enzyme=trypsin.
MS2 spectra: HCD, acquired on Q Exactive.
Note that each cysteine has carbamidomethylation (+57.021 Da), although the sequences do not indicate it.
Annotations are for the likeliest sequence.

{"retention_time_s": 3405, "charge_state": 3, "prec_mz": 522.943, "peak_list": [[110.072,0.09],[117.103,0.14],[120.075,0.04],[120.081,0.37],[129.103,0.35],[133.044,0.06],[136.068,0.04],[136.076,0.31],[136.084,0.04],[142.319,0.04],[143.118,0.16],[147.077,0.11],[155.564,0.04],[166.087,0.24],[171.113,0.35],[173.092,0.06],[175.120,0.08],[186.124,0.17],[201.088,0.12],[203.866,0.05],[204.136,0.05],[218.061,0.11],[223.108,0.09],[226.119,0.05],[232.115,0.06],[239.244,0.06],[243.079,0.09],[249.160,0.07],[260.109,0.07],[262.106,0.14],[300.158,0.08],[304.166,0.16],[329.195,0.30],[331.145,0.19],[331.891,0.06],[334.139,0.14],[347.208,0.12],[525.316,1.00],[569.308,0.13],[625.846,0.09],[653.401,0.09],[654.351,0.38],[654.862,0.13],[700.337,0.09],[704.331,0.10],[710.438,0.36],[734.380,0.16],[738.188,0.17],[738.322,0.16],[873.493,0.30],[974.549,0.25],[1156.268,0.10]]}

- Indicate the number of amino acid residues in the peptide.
  A total of 14 residues.

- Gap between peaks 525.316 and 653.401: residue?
  Gap: 128.085 | Match: lysine (K) | Residue mass: 128.095

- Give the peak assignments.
  - 175.120: y1 +R
- 329.195: y3 +PG
- 525.316: y5 +PV
- 653.401: y6 +K
- 710.438: y7 +G
- 873.493: y8 +Y
- 974.549: y9 +T
- 569.308: y10++ +Y
- 625.846: y11++ +L
- 654.351: y12++ +G
- 734.380: y13++ +C
- 260.109: b2 +VC
- 347.208: y7-NH3++
- 232.115: a2
- 143.118: internal GL-CO
- 171.113: internal GL
- 186.124: internal GK
- 218.061: internal CG
- 331.145: internal CGL
- 133.044: immonium C(cam)
- 136.076: immonium Y

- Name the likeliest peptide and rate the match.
  VCGLYTYGKPVPGR (99%)

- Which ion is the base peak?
  m/z 525.316 corresponds to y5, i.e. the last 5 residues (PVPGR), charge 1+.